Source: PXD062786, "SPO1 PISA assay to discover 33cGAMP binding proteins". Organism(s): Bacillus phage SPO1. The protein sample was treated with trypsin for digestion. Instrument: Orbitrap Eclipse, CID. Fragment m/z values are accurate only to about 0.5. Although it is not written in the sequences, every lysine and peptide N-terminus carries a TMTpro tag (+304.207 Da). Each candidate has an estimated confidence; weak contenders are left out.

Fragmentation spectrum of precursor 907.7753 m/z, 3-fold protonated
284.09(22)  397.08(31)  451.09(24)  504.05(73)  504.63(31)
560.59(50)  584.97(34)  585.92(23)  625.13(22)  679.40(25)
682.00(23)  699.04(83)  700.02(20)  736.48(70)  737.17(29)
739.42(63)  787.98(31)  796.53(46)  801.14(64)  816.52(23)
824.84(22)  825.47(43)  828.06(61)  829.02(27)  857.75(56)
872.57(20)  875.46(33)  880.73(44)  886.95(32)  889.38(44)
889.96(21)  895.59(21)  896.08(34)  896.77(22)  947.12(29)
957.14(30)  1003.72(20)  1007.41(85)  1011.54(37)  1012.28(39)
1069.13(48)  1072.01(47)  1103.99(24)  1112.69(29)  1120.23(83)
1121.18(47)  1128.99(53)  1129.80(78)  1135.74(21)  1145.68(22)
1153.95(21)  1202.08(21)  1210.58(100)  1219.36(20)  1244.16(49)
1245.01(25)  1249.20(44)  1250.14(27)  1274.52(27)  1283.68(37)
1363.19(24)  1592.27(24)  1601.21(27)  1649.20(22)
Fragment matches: 397.08 [y(3)], 584.97 [y(5)], 699.04 [y(6)], 828.06 [y(7)], 1244.16 [y(11)], 679.40 [y(12)++], 736.48 [y(13)++], 1601.21 [y(14)], 801.14 [y(14)++], 857.75 [y(15)++], 1007.41 [b(6)], 1120.23 [b(7)], 1249.20 [b(8)], 625.13 [b(8)++], 739.42 [b(10)++], 796.53 [b(11)++], 825.47 [b(12)++], 947.12 [b(14)++], 1012.28 [b(15)++], 1069.13 [b(16)++], 1112.69 [b(17)++], 1219.36 [b(19)++], 1283.68 [b(20)++], 957.14 [y(8)-H2O], 1153.95 [b(18)-H2O++], 1210.58 [b(19)-H2O++], 1274.52 [b(20)-H2O++], 284.09 [y(2) or y(5)-H2O++], 682.00 [y(6)-NH3 or b(9)++], 700.02 [y(6) 13C], 829.02 [y(7) 13C], 1121.18 [b(7) 13C], 1245.01 [y(11) 13C], 1250.14 [b(8) 13C]
Interpretation: TM[+15.9949]LNNIIENNDGPFENSTIQH
Estimated probability: 99%
Other possibilities: none in contention
Mods: oxidation on M2; Calculated mass: 2720.3036 Da; Precursor error: +0.2 ppm; Matched intensity: 60%; Cleavages seen: 14 of 20; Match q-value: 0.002; Cleavage: one end was not made by the enzyme